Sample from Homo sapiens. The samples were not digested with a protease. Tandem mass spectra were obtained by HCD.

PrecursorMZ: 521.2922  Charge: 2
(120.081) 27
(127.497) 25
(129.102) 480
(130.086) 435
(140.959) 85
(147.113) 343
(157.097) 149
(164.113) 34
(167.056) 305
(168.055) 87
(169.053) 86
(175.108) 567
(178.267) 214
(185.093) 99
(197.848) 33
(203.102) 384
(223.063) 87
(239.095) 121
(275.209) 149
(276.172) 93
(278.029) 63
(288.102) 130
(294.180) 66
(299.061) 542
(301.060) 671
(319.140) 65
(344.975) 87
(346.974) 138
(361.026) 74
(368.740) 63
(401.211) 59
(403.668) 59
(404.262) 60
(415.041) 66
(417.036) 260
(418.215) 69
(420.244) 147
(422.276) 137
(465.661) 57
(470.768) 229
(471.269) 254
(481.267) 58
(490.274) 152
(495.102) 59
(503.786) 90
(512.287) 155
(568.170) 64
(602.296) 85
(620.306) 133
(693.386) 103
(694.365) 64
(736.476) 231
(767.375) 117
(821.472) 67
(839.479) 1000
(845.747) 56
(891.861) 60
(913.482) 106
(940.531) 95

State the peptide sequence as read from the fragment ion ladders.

A precursor at m/z 521.2922 with charge 2+ means a neutral mass of 1040.570 Da.

Here is the y series, read from the C-terminus and starting from water plus a proton (19.018):
y1 147.113: +128.095 = K
y2 275.209: +128.096 = K
y3 422.276: +147.067 = F
y? 736.476: +314.200 = an unread stretch
y? 839.479: +103.003 = C
y? 940.531: +101.052 = T
Step from the last y ion to MH+: 101.05 = T

The b ladder begins at 1.007 (a proton) and is read from the N-terminus:
b2 203.102: +202.095 = possibly A + M, or C + V, or T + T (order not shown)
b? 620.306: +417.204 = an unread stretch
b? 767.375: +147.069 = F
Gap from the last b ion to MH+ - H2O: 256.19 = perhaps K + K

Reading, N- to C-terminus: TTC(314.200 Da)FKK (unresolved stretches are given as masses).

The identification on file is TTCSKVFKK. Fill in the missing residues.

- SKV: calculated 314.195, observed 314.200
Whole peptide: calculated 1040.569 Da, measured 1040.570.

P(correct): 0.99
Peak labels:
147.113 y1
275.209 y2
422.276 y3
736.476 y6
368.740 y6^2
839.479 y7
420.244 y7^2
940.531 y8
470.768 y8^2
203.102 b2
620.306 b6
767.375 b7
129.102 y1-H2O
130.086 y1-NH3
821.472 y7-H2O
185.093 b2-H2O
288.102 b3-H2O
602.296 b6-H2O
175.108 a2
512.287 prec-H2O^2
276.172 int(FK)
418.215 int(CSKV)
120.081 Imm-F
471.269 y8^2 13C